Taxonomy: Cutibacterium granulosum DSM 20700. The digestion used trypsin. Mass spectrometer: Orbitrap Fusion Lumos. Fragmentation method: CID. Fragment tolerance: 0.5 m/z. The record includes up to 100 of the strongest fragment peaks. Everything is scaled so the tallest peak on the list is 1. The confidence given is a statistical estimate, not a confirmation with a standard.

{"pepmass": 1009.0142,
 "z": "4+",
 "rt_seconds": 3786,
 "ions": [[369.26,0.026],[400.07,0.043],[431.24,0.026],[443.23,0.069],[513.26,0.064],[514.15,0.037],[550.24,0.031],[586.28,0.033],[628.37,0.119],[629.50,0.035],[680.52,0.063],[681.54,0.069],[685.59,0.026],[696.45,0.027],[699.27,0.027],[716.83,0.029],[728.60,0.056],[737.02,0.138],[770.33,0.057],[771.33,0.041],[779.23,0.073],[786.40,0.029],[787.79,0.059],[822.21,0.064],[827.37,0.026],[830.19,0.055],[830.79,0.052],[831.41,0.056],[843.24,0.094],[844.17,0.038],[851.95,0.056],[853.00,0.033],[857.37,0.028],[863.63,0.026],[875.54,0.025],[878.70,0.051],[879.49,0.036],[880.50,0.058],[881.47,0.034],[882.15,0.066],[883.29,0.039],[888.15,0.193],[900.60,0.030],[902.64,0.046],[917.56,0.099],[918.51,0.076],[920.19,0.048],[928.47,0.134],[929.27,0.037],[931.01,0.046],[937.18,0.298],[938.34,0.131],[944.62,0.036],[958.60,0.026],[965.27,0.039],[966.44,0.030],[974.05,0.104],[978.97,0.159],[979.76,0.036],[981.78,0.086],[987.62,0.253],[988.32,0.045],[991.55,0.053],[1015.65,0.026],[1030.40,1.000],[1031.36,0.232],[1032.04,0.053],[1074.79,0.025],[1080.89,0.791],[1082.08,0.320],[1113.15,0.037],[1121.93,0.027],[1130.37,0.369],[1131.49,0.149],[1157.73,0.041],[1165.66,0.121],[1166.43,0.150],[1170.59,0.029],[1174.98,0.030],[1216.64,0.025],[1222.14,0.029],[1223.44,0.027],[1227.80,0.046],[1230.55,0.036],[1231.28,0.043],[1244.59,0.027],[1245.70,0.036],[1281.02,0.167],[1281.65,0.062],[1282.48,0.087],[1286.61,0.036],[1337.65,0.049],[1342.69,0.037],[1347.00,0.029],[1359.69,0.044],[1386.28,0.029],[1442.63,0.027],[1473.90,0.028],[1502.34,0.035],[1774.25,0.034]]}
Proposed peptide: IRQDN[Deamidated]AAFLSQNITEAVTPTVPEGYVHVYHQYTIR selected as M+1 (prob. 85%) or other (prob. 15%)
Modifications: deamidation on N5; Monoisotopic mass: 4031.0177 Da
Peak annotations:
1216.64 → y9
981.78 → y16 2+
1080.89 → y18 2+
1130.37 → y19 2+
1165.66 → y20 2+
1281.02 → y22 2+
513.26 → b4
628.37 → b5
699.27 → b6
770.33 → b7
917.56 → b8
1245.70 → b11
1359.69 → b12
737.02 → b13 2+
937.18 → b17 2+
987.62 → b18 2+
1342.69 → b12-NH3
843.24 → b15-H2O 2+
978.97 → b18-H2O 2+ or b18-NH3 2+
1030.40 → y17 2+ or b9
629.50 → b5 13C